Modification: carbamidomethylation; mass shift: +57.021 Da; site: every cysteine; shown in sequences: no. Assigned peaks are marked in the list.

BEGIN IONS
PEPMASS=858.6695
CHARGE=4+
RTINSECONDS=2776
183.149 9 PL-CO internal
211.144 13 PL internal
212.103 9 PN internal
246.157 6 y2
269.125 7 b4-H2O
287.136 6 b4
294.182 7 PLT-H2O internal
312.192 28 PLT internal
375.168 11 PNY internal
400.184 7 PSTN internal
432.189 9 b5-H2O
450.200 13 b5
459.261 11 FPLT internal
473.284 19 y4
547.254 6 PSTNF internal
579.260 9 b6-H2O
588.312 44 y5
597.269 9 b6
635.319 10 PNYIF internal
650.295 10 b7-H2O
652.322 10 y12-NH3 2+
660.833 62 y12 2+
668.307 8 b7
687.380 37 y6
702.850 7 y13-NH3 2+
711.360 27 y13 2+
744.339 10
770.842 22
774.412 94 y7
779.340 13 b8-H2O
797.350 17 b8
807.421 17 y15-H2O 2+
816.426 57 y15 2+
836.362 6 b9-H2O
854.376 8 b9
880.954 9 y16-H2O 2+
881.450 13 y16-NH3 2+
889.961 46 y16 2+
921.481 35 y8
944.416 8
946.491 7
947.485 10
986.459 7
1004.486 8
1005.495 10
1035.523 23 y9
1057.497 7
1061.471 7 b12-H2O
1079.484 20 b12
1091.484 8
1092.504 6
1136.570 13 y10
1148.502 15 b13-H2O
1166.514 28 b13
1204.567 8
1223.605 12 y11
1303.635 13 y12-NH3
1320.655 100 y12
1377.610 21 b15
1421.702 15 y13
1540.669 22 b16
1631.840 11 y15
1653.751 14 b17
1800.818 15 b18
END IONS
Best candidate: GGTAYFAEGPGASPNYIFPLTPSTNFSVDNLAR
Estimated confidence: 99%
Theoretical neutral mass: 3430.6470 Da
Error: +0.6 ppm
Matched intensity: 90%
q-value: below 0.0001
Neutral mass: 3430.649 Da
Residues the ladder does not order: G1-A4, P10-A12, P14-N15, P19-L20, N30-L31, A32-R33

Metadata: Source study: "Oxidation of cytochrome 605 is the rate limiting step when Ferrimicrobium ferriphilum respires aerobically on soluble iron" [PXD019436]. Organism: Ferrimicrobium acidiphilum DSM 19497. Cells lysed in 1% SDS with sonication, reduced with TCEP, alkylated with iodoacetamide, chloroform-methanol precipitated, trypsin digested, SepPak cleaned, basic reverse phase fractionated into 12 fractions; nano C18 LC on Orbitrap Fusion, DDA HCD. Cleaved with trypsin. Spectra were recorded on Orbitrap Fusion using HCD fragmentation.